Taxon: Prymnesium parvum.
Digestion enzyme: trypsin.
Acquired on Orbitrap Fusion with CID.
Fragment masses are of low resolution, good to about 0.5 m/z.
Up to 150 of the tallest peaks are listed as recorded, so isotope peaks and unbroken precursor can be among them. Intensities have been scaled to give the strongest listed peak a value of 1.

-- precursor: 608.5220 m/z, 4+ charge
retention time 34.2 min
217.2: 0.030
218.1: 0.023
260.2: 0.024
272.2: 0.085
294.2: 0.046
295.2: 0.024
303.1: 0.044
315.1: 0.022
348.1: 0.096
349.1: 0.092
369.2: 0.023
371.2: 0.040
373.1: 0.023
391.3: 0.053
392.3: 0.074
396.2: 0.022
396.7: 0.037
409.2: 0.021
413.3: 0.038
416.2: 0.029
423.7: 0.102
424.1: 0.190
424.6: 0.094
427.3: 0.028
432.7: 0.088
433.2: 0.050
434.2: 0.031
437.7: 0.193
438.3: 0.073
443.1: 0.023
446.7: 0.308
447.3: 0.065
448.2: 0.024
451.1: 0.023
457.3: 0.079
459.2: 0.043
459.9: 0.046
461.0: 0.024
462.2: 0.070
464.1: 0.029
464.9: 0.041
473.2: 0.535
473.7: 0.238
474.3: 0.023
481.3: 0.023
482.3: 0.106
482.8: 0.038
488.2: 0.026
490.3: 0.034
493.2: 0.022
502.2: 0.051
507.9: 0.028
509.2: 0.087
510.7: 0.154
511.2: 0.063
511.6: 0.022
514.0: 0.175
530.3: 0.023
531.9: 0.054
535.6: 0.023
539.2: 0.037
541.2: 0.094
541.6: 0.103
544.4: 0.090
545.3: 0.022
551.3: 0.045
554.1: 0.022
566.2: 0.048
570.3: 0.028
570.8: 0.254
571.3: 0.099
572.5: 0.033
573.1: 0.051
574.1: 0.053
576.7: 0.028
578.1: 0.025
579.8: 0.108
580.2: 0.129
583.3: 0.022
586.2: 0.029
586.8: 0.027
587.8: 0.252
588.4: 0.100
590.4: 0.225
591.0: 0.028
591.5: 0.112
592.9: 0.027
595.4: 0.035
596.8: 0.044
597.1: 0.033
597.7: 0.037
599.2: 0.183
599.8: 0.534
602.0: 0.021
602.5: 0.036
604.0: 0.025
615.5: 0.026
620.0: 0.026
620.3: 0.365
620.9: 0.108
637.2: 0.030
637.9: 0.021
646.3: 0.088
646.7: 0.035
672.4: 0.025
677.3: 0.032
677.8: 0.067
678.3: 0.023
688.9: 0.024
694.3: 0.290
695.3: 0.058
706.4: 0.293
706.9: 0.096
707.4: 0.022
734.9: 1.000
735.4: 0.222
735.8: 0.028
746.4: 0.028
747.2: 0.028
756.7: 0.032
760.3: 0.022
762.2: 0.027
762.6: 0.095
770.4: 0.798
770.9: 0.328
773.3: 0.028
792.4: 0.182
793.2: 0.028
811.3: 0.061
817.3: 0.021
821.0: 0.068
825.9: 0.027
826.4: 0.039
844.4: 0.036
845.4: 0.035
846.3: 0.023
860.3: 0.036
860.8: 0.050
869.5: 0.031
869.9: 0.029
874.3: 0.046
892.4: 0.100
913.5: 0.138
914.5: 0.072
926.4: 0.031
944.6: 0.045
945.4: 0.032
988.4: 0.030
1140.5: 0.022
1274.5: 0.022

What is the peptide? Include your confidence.
KGYC[Carbamidomethyl]ANPTAGGDVPNHPADC[Carbamidomethyl]TTK
Confidence in the match: 0.99

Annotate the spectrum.
792.4 [y_7], 1140.5 [y_10], 570.8 [y_10²⁺], 620.3 [y_11²⁺], 706.4 [y_13²⁺], 734.9 [y_14²⁺], 770.4 [y_15²⁺], 514.0 [y_15³⁺], 580.2 [b_5], 694.3 [b_6], 892.4 [b_8], 446.7 [b_8²⁺], 482.3 [b_9²⁺], 510.7 [b_10²⁺], 646.3 [b_13²⁺], 587.8 [b_12-H2O²⁺], 348.1 [y_6²⁺ or b_6²⁺], 509.2 [y_4 or b_4], 762.6 [b_22³⁺ or y_22-H2O³⁺], 793.2 [y_7 iso1]

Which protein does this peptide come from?
Fibronectin type-III domain-containing protein (AB1Y20_011442, A0AB34ILV7), residues 269 to 291.

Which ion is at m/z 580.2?
Ion: b_5. m/z: 580.2. Corresponds to the first 5 residues (KGYCA), charge 1+.

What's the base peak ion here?
The identity of the m/z 734.9 peak is y_14²⁺: the last 14 residues (GGDVPNHPADCTTK), charge 2+.

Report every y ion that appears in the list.
y7, y10, y11, y13, y14 and y15.